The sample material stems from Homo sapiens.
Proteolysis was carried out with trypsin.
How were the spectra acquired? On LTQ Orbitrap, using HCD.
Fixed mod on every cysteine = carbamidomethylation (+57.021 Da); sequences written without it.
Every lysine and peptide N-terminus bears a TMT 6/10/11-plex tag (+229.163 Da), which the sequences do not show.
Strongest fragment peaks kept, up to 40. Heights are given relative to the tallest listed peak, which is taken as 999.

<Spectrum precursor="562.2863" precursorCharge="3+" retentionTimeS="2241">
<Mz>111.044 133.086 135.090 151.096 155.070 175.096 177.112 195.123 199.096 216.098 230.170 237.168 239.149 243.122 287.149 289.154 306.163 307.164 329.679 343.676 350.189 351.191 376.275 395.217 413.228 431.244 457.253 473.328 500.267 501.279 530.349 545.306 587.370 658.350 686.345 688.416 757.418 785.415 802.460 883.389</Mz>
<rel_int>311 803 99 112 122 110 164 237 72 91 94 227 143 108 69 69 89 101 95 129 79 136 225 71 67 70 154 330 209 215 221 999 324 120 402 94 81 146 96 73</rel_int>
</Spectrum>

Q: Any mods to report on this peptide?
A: Yes. Present: phosphorylation on S3.

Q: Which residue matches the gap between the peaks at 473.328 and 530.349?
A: Gap: 57.021 | Match: glycine (G) | Residue mass: 57.021

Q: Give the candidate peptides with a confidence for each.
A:
* SNS[Phospho]WVNTGGPK	probable

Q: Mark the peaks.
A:
y1: 376.275
y2: 473.328
y2 2+: 237.168
y3: 530.349
y4: 587.370
y5: 688.416
y6: 802.460
b2: 431.244
b5: 883.389
b3-H3PO4: 500.267
b4-H3PO4: 686.345
b5-H3PO4: 785.415
TGG internal: 216.098
intact tag: 230.170

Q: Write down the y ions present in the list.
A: y1, y2, y3, y4, y5 and y6.

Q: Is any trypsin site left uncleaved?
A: None present.

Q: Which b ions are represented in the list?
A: b2 and b5.

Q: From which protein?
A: Dedicator of cytokinesis protein 7 (DOCK7, Q96N67), residues 927 to 937.